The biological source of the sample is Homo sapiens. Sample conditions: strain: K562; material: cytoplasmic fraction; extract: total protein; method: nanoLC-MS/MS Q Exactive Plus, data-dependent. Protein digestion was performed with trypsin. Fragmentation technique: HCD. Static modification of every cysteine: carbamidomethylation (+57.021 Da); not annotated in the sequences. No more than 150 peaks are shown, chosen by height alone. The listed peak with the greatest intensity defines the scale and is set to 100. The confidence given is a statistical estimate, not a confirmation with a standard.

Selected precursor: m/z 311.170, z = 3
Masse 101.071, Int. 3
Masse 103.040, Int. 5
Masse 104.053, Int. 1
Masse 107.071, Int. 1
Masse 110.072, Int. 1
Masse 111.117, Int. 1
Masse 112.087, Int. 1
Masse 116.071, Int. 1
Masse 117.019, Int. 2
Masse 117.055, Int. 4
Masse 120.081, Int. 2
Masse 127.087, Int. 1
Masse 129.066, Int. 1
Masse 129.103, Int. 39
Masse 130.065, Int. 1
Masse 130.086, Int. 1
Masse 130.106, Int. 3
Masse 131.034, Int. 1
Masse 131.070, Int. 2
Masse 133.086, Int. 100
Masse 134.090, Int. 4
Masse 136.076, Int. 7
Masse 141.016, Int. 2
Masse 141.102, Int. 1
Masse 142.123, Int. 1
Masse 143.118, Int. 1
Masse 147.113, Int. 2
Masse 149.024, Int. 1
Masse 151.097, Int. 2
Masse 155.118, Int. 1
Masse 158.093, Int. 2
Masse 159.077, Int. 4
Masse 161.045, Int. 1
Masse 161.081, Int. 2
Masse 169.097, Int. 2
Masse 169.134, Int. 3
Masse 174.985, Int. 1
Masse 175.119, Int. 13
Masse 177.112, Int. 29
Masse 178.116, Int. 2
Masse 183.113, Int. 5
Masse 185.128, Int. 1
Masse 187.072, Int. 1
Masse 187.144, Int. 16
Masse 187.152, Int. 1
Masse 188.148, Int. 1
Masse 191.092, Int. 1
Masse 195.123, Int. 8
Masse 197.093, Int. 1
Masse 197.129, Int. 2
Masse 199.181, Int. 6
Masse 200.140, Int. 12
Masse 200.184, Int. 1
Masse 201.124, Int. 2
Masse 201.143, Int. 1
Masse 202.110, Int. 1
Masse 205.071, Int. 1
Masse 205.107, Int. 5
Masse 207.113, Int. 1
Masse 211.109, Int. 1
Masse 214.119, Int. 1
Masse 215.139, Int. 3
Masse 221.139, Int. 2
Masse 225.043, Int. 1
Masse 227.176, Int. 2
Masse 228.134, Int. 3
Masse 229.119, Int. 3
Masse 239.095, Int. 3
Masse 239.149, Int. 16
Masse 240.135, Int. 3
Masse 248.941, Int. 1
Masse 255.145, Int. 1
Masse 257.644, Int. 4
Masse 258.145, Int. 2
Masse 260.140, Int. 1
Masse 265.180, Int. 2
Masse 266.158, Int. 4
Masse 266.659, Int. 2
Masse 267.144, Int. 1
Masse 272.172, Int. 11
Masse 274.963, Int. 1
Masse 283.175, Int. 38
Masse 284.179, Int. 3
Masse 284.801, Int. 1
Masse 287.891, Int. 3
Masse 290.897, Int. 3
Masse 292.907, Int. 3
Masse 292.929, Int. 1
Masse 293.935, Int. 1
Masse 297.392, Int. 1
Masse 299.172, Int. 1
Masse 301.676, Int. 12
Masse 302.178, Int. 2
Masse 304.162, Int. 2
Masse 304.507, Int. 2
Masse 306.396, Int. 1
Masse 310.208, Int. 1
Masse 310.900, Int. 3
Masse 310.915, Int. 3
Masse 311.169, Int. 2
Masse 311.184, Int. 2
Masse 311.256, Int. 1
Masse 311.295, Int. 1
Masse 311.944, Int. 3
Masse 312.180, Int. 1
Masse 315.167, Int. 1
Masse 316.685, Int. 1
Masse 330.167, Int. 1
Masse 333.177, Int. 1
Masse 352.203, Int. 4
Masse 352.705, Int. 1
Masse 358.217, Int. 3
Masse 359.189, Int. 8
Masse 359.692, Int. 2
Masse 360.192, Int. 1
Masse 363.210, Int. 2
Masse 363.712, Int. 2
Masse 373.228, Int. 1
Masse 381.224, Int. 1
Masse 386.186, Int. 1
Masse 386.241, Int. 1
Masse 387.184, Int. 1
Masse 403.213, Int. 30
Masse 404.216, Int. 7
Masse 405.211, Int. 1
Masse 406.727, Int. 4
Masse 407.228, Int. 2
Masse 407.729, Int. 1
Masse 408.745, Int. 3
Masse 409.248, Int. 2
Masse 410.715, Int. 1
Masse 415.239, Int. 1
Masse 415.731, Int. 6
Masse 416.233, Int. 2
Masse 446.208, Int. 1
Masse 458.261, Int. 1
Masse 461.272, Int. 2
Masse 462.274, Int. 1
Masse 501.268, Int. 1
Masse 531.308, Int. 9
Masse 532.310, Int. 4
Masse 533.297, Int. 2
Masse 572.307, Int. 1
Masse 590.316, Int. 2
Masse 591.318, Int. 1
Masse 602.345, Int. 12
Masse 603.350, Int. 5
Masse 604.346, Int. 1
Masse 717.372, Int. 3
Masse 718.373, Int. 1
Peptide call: TLDAKMPR (0.90)
Formula: C39H70N12O12S
Monoisotopic mass: 930.4957 Da
Explained intensity: 29%
Bond coverage: 7 of 7
Protein: La-related protein 1 (LARP1, Q6PKG0)
Protein positions: 809-816
Order taken from the database: none
Assigned peaks: 403.213 [y3+], 187.144 [a2+], 175.119 [y1+], 602.345 [y5+], 301.676 [y5++], 272.172 [y2+], 531.308 [y4+], 359.189 [y6++], 404.216 [y3+ isotope], 415.731 [y7++], 603.350 [y5+ isotope], 406.727 [y7-H2O++], 266.158 [y4++], 257.644 [y4-NH3++], 532.310 [y4+ isotope], 717.372 [y6+], 215.139 [b2+], 359.692 [y6++ isotope], 407.228 [y7-H2O++ isotope], 302.178 [y5++ isotope], 416.233 [y7++ isotope], 258.145 [y4-NH3++ isotope], 197.129 [b2-H2O+], 266.659 [y4++ isotope], 158.093 [y1-NH3+], 188.148 [a2+ isotope], 112.087 [Imm-R-NH3], 386.186 [y3-NH3+], 255.145 [y2-NH3+], 202.110 [y3++], 407.729 [y7-H2O++ 2nd isotope], 104.053 [Imm-M], 330.167 [b3+], 360.192 [y6++ 2nd isotope], 446.208 [int(DAKM)], 718.373 [y6+ isotope], 315.167 [int(DAK)]